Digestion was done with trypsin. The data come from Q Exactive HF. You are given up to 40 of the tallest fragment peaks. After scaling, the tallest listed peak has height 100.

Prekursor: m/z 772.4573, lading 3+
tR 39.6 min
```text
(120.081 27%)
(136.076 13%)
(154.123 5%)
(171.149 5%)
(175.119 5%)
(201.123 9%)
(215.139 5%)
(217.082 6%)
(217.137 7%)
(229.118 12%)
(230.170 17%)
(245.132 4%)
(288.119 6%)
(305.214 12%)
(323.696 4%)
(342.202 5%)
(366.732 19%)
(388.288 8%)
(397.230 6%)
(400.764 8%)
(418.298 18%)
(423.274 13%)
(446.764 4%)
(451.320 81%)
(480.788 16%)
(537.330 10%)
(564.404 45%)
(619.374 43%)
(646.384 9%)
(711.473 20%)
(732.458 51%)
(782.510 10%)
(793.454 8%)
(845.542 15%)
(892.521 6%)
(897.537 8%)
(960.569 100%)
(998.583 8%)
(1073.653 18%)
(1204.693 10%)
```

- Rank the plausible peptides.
  1. (tmtpro)-ISNLIDIMITDAFLK(tmtpro)	high

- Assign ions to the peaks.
  Imm-F 120.081; int. ID-CO 201.123; int. IT 215.139; int. TD 217.082; int. IM-CO 217.137; int. ID 229.118; int. IM 245.132; int. TDA 288.119; tag ion 305.214; int. LID 342.202; b1 418.298; y1 451.320; y2 564.404; b3 619.374; y3 711.473; b4 732.458; y4 782.510; b5 845.542; y5 897.537; b6 960.569; y6 998.583; b7 1073.653; b8 1204.693

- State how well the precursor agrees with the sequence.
  The theoretical m/z is 772.4562, which gives an error of +1.4 ppm.

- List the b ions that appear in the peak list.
  b1, b3, b4, b5, b6, b7 and b8.

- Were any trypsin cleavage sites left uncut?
  The peptide contains none.